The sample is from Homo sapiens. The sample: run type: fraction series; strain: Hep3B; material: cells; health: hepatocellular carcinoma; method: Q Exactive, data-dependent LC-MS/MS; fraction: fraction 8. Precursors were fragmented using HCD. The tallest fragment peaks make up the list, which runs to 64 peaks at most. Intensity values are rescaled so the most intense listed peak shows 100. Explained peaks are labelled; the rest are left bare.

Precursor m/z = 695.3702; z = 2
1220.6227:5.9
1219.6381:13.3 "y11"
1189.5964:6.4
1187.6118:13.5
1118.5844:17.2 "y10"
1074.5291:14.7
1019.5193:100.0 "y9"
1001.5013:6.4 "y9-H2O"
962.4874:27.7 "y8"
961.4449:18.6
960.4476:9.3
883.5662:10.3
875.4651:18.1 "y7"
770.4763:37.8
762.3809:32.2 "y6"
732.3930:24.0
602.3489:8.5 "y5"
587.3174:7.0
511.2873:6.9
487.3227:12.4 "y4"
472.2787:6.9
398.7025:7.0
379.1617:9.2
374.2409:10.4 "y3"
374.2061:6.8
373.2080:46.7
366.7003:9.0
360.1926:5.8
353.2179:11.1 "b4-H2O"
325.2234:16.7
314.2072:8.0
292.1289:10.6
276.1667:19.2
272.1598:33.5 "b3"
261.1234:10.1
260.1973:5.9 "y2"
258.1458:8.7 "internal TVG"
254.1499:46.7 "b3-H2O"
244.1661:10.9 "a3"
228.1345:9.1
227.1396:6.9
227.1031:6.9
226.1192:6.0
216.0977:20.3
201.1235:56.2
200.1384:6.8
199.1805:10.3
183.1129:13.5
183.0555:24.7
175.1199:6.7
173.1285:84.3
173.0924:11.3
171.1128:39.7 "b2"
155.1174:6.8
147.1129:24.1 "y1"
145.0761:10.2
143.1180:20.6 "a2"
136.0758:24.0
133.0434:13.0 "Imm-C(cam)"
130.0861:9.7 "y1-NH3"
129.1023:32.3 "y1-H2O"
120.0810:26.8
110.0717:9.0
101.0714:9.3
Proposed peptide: VATVGSIC(+57.02)DLNLK - 90%
Formula: C59H104N16O20S; Calculated monoisotopic mass: 1388.7334 Da; Error: -5.4 ppm; Share of listed intensity explained: 43%; Backbone bonds with an ion: 11 of 12; Protein: Filamin-B (FLNB, O75369); Position in protein: 2108-2120; Measured neutral mass: 1388.726 Da; Stretches of unproven order: V1-A2